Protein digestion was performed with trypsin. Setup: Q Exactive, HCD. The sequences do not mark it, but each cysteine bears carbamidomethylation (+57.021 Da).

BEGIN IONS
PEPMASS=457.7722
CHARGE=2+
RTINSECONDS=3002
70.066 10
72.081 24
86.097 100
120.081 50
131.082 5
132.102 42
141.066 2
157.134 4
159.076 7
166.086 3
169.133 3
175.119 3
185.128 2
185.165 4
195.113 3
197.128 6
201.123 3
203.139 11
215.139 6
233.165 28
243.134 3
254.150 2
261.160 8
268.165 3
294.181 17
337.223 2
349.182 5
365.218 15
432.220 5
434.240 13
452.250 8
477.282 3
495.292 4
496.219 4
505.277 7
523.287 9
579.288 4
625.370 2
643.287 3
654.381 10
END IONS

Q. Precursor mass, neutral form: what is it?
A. Take the m/z, subtract 1.00728, multiply what remains by 2, and you get 913.530 Da.

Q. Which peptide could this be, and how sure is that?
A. LFPPVASAL - good

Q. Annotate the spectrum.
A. immonium P = 70.07, immonium V = 72.08, immonium L/I = 86.10, immonium F = 120.08, int(AS-CO) = 131.08, y1 = 132.10, int(AS-H2O) = 141.07, int(AS) = 159.08, int(PV-CO) = 169.13, y2-H2O = 185.13, int(PP) = 195.11, int(PV) = 197.13, y2 = 203.14, a2 = 233.17, b2 = 261.16, int(PVA) = 268.17, int(PPV) = 294.18, int(PPVA) = 365.22, int(PPVAS) = 452.25, int(PPVASA) = 523.29, b6 = 625.37, y7 = 654.38

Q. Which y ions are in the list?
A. y1, y2 and y7.